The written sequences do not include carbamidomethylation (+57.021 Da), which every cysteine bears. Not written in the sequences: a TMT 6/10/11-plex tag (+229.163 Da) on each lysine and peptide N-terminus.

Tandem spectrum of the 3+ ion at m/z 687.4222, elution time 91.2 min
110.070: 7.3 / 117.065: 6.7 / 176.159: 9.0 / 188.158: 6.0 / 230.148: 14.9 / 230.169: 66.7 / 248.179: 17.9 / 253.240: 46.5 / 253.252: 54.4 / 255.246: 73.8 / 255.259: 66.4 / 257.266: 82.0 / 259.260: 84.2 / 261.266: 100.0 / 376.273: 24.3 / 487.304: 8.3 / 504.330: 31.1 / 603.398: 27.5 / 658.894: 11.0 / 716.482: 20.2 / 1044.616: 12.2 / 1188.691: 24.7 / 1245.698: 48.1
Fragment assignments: 376.273 = y(1); 504.330 = y(2); 603.398 = y(3); 716.482 = y(4); 1044.616 = y(8); 1188.691 = b(7); 487.304 = y(2)-NH3; 230.169 = cleaved tag
Assignment: TKQTVGDGVLVQK
Confidence: 0.99
Chemical formula: C83[13C]12H165N20[15N]3O26; Monoisotopic mass: 2059.2610 Da; Matched intensity: 26%; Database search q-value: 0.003; From protein: Succinyl-CoA synthetase beta subunit (MGAL_10B005932, A0A8B6D7Z7); Measured neutral mass: 2059.245 Da; Order taken from the database: T1-V5, G6-D7, G8-V9

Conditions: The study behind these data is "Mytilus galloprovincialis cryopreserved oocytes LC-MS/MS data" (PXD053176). Sample source (organism): Mytilus galloprovincialis. Sample details: material: oocytes; multiplexed conditions: seawater control, DMSO 1.5 M, ethylene glycol 1.5 M, each cryoprotectant with flash freezing or monitored slow freezing; fraction: 7. Digestion protease: trypsin. MS used: LTQ Orbitrap Elite.